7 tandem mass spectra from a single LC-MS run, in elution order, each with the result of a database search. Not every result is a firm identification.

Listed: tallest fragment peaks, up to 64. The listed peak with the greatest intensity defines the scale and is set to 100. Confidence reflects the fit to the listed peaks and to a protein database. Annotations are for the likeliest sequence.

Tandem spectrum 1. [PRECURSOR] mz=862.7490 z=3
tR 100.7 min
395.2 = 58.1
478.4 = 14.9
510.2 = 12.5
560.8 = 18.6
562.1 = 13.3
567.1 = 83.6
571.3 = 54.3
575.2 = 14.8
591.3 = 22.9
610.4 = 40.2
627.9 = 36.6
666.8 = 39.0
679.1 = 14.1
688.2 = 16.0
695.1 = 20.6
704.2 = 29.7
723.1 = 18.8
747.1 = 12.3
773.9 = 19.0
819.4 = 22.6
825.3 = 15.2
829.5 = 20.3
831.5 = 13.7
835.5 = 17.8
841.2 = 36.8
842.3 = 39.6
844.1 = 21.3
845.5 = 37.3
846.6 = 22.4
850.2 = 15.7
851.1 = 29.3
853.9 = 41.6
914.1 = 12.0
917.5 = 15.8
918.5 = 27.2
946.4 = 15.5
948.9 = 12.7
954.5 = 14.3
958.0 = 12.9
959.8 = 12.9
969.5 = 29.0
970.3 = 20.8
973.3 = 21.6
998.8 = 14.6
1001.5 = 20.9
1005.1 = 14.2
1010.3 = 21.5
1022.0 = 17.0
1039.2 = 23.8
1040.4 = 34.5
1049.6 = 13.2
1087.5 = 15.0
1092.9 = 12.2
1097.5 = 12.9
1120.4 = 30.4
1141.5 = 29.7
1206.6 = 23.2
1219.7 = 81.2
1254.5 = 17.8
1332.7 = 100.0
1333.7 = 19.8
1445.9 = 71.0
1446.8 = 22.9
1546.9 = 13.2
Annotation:
y(3) 395.2
b(2) 478.4
y(4) 510.2
y(5) 567.1
y(10)²⁺ 571.3
b(3) 591.3
b(9)²⁺ 610.4
y(11)²⁺ 627.9
b(10)²⁺ 666.8
y(6) 695.1
b(12)²⁺ 773.9
b(5) 819.4
b(15)²⁺ 946.4
y(18)²⁺ 998.8
b(16)-H2O²⁺ 1001.5
b(16)²⁺ 1010.3
b(17)²⁺ 1039.2
y(9) 1040.4
b(18)-H2O²⁺ 1087.5
b(8) 1120.4
y(10) 1141.5
b(20)²⁺ 1206.6
b(9) 1219.7
y(11) 1254.5
b(10) 1332.7
b(10) 13C 1333.7
b(11) 1445.9
b(11) 13C 1446.8
b(12) 1546.9
What it could be:
1) (+229.16)-TFLLDGDEVIITGHC(+47.98)QGDGYR, 90%
Modified residues: a TMT 6/10/11-plex tag on the N-terminus and trioxidation on C15
Error: -0.7 ppm
Intensity explained: 58%
Measured neutral mass: 2585.225 Da

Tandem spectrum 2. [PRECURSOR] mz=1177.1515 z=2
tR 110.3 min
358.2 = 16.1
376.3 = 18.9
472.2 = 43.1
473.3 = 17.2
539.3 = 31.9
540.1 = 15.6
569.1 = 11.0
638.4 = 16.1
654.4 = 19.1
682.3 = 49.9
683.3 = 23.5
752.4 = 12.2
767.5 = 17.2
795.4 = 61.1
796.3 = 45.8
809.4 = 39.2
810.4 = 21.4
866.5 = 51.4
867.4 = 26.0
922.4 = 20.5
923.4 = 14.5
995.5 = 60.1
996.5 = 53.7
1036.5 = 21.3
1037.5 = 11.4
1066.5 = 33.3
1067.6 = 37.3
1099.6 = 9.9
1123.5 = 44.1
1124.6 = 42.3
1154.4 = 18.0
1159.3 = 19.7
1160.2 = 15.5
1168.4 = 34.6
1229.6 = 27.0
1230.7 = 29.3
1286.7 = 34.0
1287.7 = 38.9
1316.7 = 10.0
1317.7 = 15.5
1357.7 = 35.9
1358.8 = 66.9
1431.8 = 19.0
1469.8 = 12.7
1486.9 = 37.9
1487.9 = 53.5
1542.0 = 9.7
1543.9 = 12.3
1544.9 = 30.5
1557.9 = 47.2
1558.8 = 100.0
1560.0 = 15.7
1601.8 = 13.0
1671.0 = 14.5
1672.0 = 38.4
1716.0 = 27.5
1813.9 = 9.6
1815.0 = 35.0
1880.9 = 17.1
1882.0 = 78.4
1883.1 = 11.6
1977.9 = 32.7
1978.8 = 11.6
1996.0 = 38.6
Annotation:
b(1) 358.2
y(1) 376.3
b(2) 472.2
b(2) 13C 473.3
y(2) 539.3
b(3) 569.1
y(3) 638.4
a(4) 654.4
b(4) 682.3
b(4) 13C 683.3
y(4) 752.4
a(5) 767.5
b(5) 795.4
y(5) 809.4
y(5) 13C 810.4
b(6) 866.5
b(6) 13C 867.4
y(6) 922.4
y(6) 13C 923.4
b(7) 995.5
b(8) 1066.5
y(8) 1124.6
precursor-H2O²⁺ 1168.4
b(9) 1229.6
y(9) 1287.7
b(10) 1316.7
y(10) 1358.8
b(11) 1431.8
y(11)-H2O 1469.8
y(11) 1487.9
b(12) 1544.9
y(12) 1558.8
y(12) 13C 1560.0
b(13) 1601.8
y(13) 1672.0
b(14) 1716.0
b(15) 1815.0
y(15) 1882.0
y(15) 13C 1883.1
b(16) 1977.9
b(16) 13C 1978.8
y(16) 1996.0
What it could be:
1) (+229.16)-QNPLLAEAYSN(+0.98)LGNVYK(+229.16), 45%
2) (+229.16)-QN(+0.98)PLLAEAYSNLGNVYK(+229.16), 25%
3) (+229.16)-QNPLLAEAYSNLGNVYK(+229.16) via the M+1 peak, 20%
A deamidated peptide is hard to tell from a heavier isotope of the unmodified one.
Measured neutral mass: 2352.288 Da

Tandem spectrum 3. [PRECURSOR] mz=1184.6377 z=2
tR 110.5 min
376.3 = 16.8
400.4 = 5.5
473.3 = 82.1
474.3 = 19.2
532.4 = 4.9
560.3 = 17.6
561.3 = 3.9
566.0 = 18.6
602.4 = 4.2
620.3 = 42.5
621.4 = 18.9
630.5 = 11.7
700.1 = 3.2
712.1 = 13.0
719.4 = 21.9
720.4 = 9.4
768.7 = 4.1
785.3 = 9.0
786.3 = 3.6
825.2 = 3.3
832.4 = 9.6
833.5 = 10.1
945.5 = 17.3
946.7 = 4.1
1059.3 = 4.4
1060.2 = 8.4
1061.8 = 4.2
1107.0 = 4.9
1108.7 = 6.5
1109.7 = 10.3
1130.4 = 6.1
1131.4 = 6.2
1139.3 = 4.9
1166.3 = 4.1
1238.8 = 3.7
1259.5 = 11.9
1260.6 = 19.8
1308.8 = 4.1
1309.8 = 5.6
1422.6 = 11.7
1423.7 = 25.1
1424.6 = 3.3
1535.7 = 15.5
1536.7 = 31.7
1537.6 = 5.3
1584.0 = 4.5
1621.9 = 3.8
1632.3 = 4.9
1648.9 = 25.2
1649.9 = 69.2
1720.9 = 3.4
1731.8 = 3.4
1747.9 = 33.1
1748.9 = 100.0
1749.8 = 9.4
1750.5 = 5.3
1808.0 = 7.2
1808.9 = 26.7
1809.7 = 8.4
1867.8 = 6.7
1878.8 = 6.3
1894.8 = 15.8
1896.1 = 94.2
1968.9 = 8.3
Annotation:
y(1) 376.3
b(2) 400.4
y(2) 473.3
y(2) 13C 474.3
a(3) 532.4
b(3) 560.3
b(3) 13C 561.3
y(3)-H2O 602.4
y(3) 620.3
y(3) 13C 621.4
y(10)²⁺ 712.1
y(4) 719.4
y(4) 13C 720.4
b(5) 785.3
b(5) 13C 786.3
y(5) 832.4
y(6) or b(6) 945.5
b(7) 1059.3
y(7) 1108.7
b(8) 1130.4
b(9) 1259.5
y(9) 1308.8
b(10) 1422.6
b(11) 1535.7
b(12) 1648.9
b(13) 1747.9
y(13) 1808.0
b(14) 1894.8
What it could be:
1) (+229.16)-VAC(+57.02)PQC(+57.02)NAEYLIVFPK(+229.16) via the M+1 peak, 60%
2) (+229.16)-VAC(+57.02)PQ(+0.98)C(+57.02)NAEYLIVFPK(+229.16), 25%
3) (+229.16)-VAC(+57.02)PQC(+57.02)N(+0.98)AEYLIVFPK(+229.16), 15%
A deamidated peptide is hard to tell from a heavier isotope of the unmodified one.
Measured neutral mass: 2367.261 Da (M+1 peak)

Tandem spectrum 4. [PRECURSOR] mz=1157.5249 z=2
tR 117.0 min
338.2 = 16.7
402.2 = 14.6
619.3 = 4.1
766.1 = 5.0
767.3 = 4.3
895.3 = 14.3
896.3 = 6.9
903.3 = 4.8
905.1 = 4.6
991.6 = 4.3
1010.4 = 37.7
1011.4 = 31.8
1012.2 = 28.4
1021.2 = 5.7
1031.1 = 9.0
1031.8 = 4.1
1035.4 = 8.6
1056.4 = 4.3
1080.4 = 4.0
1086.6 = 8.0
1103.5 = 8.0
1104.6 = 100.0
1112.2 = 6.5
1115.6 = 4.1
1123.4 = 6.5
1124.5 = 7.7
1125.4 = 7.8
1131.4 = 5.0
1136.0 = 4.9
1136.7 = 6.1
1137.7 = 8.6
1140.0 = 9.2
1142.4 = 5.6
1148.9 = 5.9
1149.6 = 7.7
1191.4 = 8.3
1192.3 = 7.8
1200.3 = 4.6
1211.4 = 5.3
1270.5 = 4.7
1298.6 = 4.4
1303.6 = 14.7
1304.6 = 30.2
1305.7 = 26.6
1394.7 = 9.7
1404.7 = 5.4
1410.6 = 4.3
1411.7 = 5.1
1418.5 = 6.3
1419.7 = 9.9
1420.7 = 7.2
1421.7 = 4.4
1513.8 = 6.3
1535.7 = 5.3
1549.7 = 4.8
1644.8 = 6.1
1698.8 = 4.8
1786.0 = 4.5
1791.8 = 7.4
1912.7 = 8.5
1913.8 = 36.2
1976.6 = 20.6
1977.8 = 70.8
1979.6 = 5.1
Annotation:
y(2) 338.2
b(2) 402.2
b(4) 619.3
b(6) 895.3
b(6) 13C 896.3
y(7) 903.3
b(7) 1010.4
y(9)-NH3 1086.6
y(9) 1103.5
b(8) 1123.4
y(11) 1303.6
b(11) 1410.6
What it could be:
1) (+229.16)-GDGC(+57.02)FEDISSITMFADYR via the M+1 peak, 99%
Modified residues: a TMT 6/10/11-plex tag on the N-terminus and carbamidomethylation on C4
Intensity explained: 19%
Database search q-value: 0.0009
Measured neutral mass: 2313.035 Da (M+1 peak)

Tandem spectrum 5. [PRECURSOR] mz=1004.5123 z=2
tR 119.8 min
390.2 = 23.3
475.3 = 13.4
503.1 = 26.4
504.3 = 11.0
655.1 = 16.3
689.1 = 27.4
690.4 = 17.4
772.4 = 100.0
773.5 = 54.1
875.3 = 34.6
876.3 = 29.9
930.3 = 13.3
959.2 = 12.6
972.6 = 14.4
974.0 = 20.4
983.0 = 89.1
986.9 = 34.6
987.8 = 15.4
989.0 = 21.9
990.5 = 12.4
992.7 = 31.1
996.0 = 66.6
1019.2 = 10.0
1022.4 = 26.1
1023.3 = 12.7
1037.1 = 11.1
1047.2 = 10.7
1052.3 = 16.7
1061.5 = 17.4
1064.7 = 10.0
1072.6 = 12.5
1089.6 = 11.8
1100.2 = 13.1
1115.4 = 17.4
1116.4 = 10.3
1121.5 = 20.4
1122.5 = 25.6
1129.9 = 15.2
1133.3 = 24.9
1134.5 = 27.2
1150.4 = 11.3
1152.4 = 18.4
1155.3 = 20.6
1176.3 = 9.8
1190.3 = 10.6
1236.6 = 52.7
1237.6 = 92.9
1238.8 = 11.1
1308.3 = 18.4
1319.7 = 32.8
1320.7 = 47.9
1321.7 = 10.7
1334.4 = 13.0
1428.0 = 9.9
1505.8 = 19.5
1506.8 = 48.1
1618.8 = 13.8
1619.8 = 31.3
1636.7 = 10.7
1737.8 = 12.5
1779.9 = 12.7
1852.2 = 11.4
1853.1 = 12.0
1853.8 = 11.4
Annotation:
b(1) 390.2
a(2) 475.3
b(2) 503.1
b(3) 689.1
y(7) 772.4
y(7) 13C 773.5
b(5) 875.3
b(6) 1022.4
b(6) 13C 1023.3
y(10)-H2O 1115.4
y(10)-H2O 13C 1116.4
b(7) 1121.5
y(10) 1133.3
b(8) 1236.6
y(12) 1319.7
y(13) 1505.8
y(14) 1618.8
What it could be:
1) (+229.16)-C(+57.02)LWGEFVDATNLTPR, 99%
Modified residues: a TMT 6/10/11-plex tag on the N-terminus and carbamidomethylation on C1
Error: +0.7 ppm
Intensity explained: 33%
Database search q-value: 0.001
Measured neutral mass: 2007.010 Da

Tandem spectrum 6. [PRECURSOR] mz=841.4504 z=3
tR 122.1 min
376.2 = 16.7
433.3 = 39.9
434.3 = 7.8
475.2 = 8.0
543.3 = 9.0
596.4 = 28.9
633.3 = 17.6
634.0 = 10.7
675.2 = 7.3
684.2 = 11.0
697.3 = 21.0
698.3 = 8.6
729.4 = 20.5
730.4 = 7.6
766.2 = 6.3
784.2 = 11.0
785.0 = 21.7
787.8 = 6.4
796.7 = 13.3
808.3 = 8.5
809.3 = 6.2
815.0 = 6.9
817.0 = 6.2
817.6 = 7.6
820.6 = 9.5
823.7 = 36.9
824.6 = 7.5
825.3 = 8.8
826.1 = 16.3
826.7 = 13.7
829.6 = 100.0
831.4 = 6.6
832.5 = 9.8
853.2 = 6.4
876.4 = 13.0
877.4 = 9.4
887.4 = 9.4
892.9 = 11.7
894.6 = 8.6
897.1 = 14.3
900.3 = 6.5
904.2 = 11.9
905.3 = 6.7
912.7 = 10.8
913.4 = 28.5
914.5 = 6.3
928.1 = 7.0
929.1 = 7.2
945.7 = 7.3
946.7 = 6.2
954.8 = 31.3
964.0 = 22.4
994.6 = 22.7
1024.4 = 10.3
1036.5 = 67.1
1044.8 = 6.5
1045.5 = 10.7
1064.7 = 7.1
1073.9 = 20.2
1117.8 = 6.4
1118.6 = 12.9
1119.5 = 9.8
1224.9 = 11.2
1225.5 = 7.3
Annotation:
y(1) 376.2
y(2) 433.3
y(2) 13C 434.3
b(3) 543.3
y(3) 596.4
b(10)²⁺ 633.3
b(11)²⁺ 684.2
y(4) 697.3
y(4) 13C 698.3
b(5) 729.4
b(5) 13C 730.4
y(11)²⁺ 766.2
y(13)²⁺ 823.7
b(6) 876.4
b(6) 13C 877.4
y(14)²⁺ 897.1
b(15)-H2O²⁺ 904.2
b(15)²⁺ 913.4
b(16)-H2O²⁺ or y(6) 954.8
b(16)²⁺ 964.0
b(17)-H2O²⁺ 1036.5
b(18)²⁺ 1073.9
b(9) 1118.6
b(9) 13C 1119.5
What it could be:
1) (+229.16)-SLLSVFGGQFTNSQETYGK(+229.16) via the M+1 peak, 85%
2) (+229.16)-SLLSVFGGQFTN(+0.98)SQETYGK(+229.16), 10%
A deamidated peptide is hard to tell from a heavier isotope of the unmodified one.
Modified residues: a TMT 6/10/11-plex tag on the N-terminus and a TMT 6/10/11-plex tag on K19
Intensity explained: 51%
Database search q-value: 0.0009
Measured neutral mass: 2521.329 Da (M+1 peak)

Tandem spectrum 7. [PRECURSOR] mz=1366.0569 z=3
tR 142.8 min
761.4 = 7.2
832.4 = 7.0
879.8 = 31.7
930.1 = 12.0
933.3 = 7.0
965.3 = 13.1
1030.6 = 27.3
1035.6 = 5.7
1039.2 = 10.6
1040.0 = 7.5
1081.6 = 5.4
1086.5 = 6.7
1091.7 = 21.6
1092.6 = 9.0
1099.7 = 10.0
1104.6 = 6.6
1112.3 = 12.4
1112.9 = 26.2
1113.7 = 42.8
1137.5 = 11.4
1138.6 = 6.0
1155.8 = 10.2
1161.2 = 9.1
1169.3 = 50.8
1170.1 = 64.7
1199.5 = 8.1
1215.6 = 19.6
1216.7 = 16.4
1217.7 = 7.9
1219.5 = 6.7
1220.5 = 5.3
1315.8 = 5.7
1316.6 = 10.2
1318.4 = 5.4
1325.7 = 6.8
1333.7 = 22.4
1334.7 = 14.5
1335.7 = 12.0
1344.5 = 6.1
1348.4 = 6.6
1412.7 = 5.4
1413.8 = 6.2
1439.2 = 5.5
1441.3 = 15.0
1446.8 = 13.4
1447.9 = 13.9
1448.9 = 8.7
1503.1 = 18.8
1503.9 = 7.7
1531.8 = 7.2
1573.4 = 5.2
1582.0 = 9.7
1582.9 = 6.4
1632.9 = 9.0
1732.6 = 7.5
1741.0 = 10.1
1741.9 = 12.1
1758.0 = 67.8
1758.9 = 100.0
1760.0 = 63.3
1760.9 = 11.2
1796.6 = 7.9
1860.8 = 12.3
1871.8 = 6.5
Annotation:
y(4) 761.4
y(5) 832.4
y(14)²⁺ 879.8
b(14)²⁺ 930.1
b(16)²⁺ 1039.2
b(7) 1086.5
y(8) 1091.7
y(8) 13C 1092.6
b(17)²⁺ 1112.9
b(18)²⁺ 1169.3
b(8) 1215.6
b(8) 13C 1216.7
y(10) 1333.7
y(10) 13C 1334.7
y(11) 1446.8
y(11) 13C 1447.9
y(14)-NH3 1741.0
y(14)-NH3 13C 1741.9
y(14) 1758.0
What it could be:
1) (+229.16)-LHM(+15.99)VNFVEPVGLNYSMFIPTLLNQGTTAQQEK(+229.16) via the M+2 peak, 60%
2) (+229.16)-LHMVNFVEPVGLNYSM(+15.99)FIPTLLNQGTTAQQEK(+229.16) via the M+2 peak, 10%
3) (+229.16)-LHM(+15.99)VNFVEPVGLNYSMFIPTLLN(+0.98)QGTTAQQEK(+229.16) via the M+1 peak, 10%
Measured neutral mass: 4095.149 Da (M+2 peak)

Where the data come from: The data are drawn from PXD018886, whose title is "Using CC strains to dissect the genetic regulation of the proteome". Derived from Mus musculus. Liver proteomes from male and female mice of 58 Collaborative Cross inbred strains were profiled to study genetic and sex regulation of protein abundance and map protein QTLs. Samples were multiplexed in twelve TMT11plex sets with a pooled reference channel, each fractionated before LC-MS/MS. Conditions of this sample: material: liver; strain: Collaborative Cross inbred strains (mixed); mixed: 10 Collaborative Cross mice of both sexes plus pooled reference channel. Proteins were digested with trypsin. For these measurements the instrument was Orbitrap Fusion Lumos and fragmentation was done by CID. Fragment masses are of low resolution, good to about 0.5 m/z.